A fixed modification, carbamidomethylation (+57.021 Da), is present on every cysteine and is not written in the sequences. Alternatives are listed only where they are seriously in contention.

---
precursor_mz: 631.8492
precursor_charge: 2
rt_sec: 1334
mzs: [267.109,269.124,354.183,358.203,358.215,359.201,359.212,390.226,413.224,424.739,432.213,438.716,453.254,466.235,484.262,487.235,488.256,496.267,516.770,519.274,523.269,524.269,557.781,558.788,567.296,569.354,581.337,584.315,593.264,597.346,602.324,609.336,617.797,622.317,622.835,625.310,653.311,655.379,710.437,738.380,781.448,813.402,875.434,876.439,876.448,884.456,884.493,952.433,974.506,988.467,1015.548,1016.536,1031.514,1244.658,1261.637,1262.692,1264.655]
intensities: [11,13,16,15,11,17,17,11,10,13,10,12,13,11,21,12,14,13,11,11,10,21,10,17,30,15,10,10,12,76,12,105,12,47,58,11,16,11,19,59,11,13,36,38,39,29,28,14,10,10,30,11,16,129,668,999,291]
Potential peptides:
* RQQAIISSMTK, 90%
PTMs: none
Theoretical neutral mass: 1261.6813 Da
Precursor error: +2.1 ppm
Backbone bonds with an ion: 8 of 10
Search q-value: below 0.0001
Species: Caulobacter vibrioides
Observed mass: 1261.684 Da
What each peak is: 466.24: y4 | 390.23: y7^2+ +IIS | 413.22: b3 +RQQ | 484.26: b4 +A | 597.35: b5 +I | 710.44: b6 +I | 884.49: b8 +SS | 1015.55: b9 +M | 558.79: b10^2+ +T | 569.35: a5 | 622.84: precursor-H2O^2+ | 1262.69: precursor
Another precursor seems to contribute: AGTGVHESFTVR (2+), giving 609.34: y5 | 738.38: y6 | 875.43: y7 | 974.51: y8

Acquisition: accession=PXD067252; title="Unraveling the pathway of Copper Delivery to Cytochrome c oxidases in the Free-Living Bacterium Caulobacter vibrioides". Organism of origin: Caulobacter vibrioides NA1000. Recorded for this sample: strain: NA1000; material: whole cells. Proteolysis was carried out with trypsin. The instrument in this experiment was timsTOF Pro.